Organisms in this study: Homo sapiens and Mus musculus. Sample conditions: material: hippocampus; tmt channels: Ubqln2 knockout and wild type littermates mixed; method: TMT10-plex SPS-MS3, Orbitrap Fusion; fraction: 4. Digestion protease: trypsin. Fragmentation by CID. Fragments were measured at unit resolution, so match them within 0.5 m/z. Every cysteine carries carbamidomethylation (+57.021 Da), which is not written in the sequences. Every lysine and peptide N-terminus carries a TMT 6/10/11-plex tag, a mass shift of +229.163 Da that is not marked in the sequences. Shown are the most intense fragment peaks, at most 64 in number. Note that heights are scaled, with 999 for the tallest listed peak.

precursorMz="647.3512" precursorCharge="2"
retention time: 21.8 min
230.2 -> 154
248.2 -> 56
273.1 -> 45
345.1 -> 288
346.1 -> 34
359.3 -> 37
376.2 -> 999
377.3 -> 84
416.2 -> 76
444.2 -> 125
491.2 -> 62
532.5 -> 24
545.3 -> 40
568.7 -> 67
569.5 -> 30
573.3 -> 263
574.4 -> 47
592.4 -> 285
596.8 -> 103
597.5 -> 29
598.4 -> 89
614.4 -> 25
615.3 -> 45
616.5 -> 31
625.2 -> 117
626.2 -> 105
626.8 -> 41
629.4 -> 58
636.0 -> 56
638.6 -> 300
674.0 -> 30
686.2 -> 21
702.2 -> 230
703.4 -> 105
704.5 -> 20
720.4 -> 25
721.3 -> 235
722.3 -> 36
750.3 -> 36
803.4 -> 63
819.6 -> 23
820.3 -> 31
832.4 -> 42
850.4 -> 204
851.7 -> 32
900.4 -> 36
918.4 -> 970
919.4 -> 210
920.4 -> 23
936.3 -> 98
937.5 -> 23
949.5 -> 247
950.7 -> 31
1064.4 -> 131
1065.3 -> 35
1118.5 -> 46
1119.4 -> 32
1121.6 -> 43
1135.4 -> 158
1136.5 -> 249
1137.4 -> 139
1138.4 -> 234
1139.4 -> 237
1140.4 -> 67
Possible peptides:
  DVEETDK, confident, 99%
Modified residues: only the fixed ones | Chemical formula: C49[13C]8H94N10[15N]2O21 | Precursor error: +1.0 ppm | Matched intensity: 62% | Bonds covered: 6 of 6 | Residues whose order the peaks leave open: none
Marked peaks:
230.2 -> 154 = ?
248.2 -> 56 = ?
273.1 -> 45 = ?
345.1 -> 288 = b1
346.1 -> 34 = ?
359.3 -> 37 = y1-NH3
376.2 -> 999 = y1
377.3 -> 84 = y1 iso1
416.2 -> 76 = a2
444.2 -> 125 = b2
491.2 -> 62 = y2
532.5 -> 24 = ?
545.3 -> 40 = a3
568.7 -> 67 = ?
569.5 -> 30 = ?
573.3 -> 263 = b3
574.4 -> 47 = ?
592.4 -> 285 = y3
596.8 -> 103 = ?
597.5 -> 29 = ?
598.4 -> 89 = ?
614.4 -> 25 = ?
615.3 -> 45 = ?
616.5 -> 31 = ?
625.2 -> 117 = ?
626.2 -> 105 = ?
626.8 -> 41 = ?
629.4 -> 58 = ?
636.0 -> 56 = ?
638.6 -> 300 = precursor-H2O++
674.0 -> 30 = ?
686.2 -> 21 = ?
702.2 -> 230 = b4
703.4 -> 105 = ?
704.5 -> 20 = ?
720.4 -> 25 = ?
721.3 -> 235 = y4
722.3 -> 36 = y4 iso1
750.3 -> 36 = ?
803.4 -> 63 = b5
819.6 -> 23 = ?
820.3 -> 31 = ?
832.4 -> 42 = y5-H2O
850.4 -> 204 = y5
851.7 -> 32 = ?
900.4 -> 36 = b6-H2O
918.4 -> 970 = b6
919.4 -> 210 = b6 iso1
920.4 -> 23 = ?
936.3 -> 98 = ?
937.5 -> 23 = ?
949.5 -> 247 = y6
950.7 -> 31 = y6 iso1
1064.4 -> 131 = ?
1065.3 -> 35 = ?
1118.5 -> 46 = ?
1119.4 -> 32 = ?
1121.6 -> 43 = ?
1135.4 -> 158 = ?
1136.5 -> 249 = ?
1137.4 -> 139 = ?
1138.4 -> 234 = ?
1139.4 -> 237 = ?
1140.4 -> 67 = ?